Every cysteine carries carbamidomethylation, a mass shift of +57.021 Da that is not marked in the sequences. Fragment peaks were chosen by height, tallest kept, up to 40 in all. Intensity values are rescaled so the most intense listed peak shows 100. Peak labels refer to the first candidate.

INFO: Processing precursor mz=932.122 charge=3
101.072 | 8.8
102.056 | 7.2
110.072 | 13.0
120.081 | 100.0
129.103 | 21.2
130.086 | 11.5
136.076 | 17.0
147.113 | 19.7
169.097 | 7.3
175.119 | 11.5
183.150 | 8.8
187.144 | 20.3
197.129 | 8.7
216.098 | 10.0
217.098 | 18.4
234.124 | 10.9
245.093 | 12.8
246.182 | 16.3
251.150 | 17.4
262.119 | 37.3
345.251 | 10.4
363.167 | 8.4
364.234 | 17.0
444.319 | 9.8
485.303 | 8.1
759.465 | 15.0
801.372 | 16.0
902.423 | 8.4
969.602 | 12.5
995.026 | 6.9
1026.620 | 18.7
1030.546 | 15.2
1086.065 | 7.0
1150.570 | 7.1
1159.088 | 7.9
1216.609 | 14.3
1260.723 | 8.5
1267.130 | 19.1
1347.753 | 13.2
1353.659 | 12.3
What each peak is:
- 147.113: y1 +K
- 246.182: y2 +V
- 345.251: y3 +V
- 444.319: y4 +V
- 759.465: y7 +SEV
- 969.602: y9 +PI
- 485.303: y9²⁺
- 1026.620: y10 +G
- 1260.723: y12 +SF
- 1347.753: y13 +S
- 995.026: y18²⁺
- 1030.546: y19²⁺ +A
- 1159.088: y21²⁺ +EQ
- 1216.609: y22²⁺ +D
- 1267.130: y23²⁺ +T
- 262.119: b2 +FN
- 363.167: b3 +T
- 129.103: y1-H2O
- 130.086: y1-NH3
- 1086.065: y20-NH3²⁺
- 1150.570: y21-NH3²⁺
- 245.093: b2-NH3
- 234.124: a2
- 216.098: int. NT
- 101.072: imm(Q)
- 102.056: imm(E)
- 110.072: imm(H)
- 120.081: imm(F)
Peptide: FNTDEQALEDHFSSFGPISEVVVVK
Match confidence: confident, 99%
Bond coverage: 14 of 24 | From protein: RNA-binding protein 3 (RBM3, P98179) | Protein positions: 15-39 | Taxon: Homo sapiens | Order not fixed by the main ion series: F1-N2, E5-Q6, L8-F12, S14-F15, P17-I18, S19-V21

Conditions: The sample analysed here came from Homo sapiens. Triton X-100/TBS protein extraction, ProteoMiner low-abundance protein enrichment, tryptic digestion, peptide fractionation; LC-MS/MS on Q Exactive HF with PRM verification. Recorded for this sample: material: bladder tissue; method: LC-MS/MS, Q Exactive HF. Fragmentation was done with HCD.